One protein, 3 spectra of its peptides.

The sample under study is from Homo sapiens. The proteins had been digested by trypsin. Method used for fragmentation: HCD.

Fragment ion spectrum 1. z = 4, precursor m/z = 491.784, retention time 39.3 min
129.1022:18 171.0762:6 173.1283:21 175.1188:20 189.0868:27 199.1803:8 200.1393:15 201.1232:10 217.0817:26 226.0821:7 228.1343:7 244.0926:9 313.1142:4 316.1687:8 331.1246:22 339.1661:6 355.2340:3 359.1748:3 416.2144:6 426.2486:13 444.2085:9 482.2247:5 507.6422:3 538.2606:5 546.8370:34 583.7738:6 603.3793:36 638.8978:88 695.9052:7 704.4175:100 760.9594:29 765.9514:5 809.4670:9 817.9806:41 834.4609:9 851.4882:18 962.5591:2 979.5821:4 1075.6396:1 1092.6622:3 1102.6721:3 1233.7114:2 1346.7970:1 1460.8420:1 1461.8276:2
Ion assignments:
m/z 175.12: y1+ +R
m/z 851.49: y6+
m/z 426.25: y6++
m/z 979.58: y7+ +K
m/z 1092.66: y8+ +I
m/z 546.84: y8++
m/z 603.38: y9++ +I
m/z 638.90: y10++ +A
m/z 704.42: y11++ +M
m/z 760.96: y12++ +L
m/z 507.64: y12+++
m/z 817.98: y13++ +N
m/z 201.12: b2+ +IS
m/z 444.21: b4+ +EN
m/z 834.46: y6-NH3+
m/z 962.56: y7-NH3+
m/z 1075.64: y8-NH3+
m/z 695.91: y11-NH3++
m/z 809.47: y13-NH3++
m/z 173.13: a2+
m/z 416.21: a4+
m/z 189.09: int(SE-CO)
m/z 200.14: int(NL-CO)
m/z 217.08: int(SE)
m/z 226.08: int(EN-H2O)
m/z 228.13: int(NL)
m/z 244.09: int(EN)
m/z 313.11: int(SEN-H2O)
m/z 316.17: int(LMA)
m/z 331.12: int(SEN)
m/z 359.17: int(NLM)
Proposed peptide: ISENLMAIIKPYFLRR, near certain

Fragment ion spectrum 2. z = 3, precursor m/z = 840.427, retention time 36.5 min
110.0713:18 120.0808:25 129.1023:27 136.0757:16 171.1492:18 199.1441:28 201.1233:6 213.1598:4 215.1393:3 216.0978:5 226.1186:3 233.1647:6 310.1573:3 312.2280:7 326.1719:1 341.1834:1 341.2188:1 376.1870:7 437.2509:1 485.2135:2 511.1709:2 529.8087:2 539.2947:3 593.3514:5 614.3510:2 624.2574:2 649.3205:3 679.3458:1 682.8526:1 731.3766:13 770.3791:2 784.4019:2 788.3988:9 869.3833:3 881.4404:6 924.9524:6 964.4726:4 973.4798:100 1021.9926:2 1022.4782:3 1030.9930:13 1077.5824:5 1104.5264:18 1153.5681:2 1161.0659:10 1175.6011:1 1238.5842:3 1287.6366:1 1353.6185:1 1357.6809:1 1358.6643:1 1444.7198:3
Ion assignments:
m/z 437.25: y3+ +VYR
m/z 593.35: y4+ +R
m/z 1077.58: y9+
m/z 539.29: y9++
m/z 682.85: y12++ +ATD
m/z 731.38: y13++ +P
m/z 788.40: y14++ +N
m/z 881.44: y15++ +W
m/z 924.95: y16++ +S
m/z 973.48: y17++ +P
m/z 1030.99: y18++ +D
m/z 1104.53: y19++ +F
m/z 1161.07: y20++ +I
m/z 199.14: b2+ +VV
m/z 312.23: b3+ +I
m/z 1444.72: y13-NH3+
m/z 964.47: y17-H2O++
m/z 1021.99: y18-H2O++
m/z 1022.48: y18-NH3++
m/z 171.15: a2+
m/z 213.16: int(VI)
m/z 376.19: int(IFD)
m/z 485.21: int(PSWN)
m/z 120.08: Imm-F
m/z 136.08: Imm-Y
Proposed peptide: VVIFDPSWNPATDAQAVDRVYR, near certain

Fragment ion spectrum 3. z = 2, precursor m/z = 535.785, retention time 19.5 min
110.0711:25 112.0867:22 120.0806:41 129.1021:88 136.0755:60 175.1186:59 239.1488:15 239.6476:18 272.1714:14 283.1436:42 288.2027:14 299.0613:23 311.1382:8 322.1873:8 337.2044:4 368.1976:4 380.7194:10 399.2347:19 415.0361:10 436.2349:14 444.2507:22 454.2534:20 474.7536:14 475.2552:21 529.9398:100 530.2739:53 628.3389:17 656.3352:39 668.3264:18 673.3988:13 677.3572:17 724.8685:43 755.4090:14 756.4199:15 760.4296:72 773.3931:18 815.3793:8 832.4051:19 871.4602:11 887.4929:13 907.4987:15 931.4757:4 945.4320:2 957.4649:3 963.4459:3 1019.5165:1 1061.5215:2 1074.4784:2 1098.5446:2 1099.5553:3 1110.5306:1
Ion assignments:
m/z 175.12: y1+ +R
m/z 288.20: y2+ +L
m/z 673.40: y5+ +KQE
m/z 337.20: y5++
m/z 760.43: y6+ +S
m/z 380.72: y6++
m/z 907.50: y7+ +F
m/z 454.25: y7++
m/z 311.14: b2+ +YF
m/z 399.23: y3-H2O+
m/z 283.14: a2+
m/z 112.09: Imm-R-NH3
m/z 120.08: Imm-F
m/z 136.08: Imm-Y
Proposed peptide: YFSKQELR, near certain

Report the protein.
DNA excision repair protein ERCC-6-like (ERCC6L, Q2NKX8).

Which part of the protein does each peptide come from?
ISENLMAIIKPYFLRR (313-328), VVIFDPSWNPATDAQAVDRVYR (551-572), YFSKQELR (618-625).

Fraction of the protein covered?
They cover 46 of 1250 residues (4%).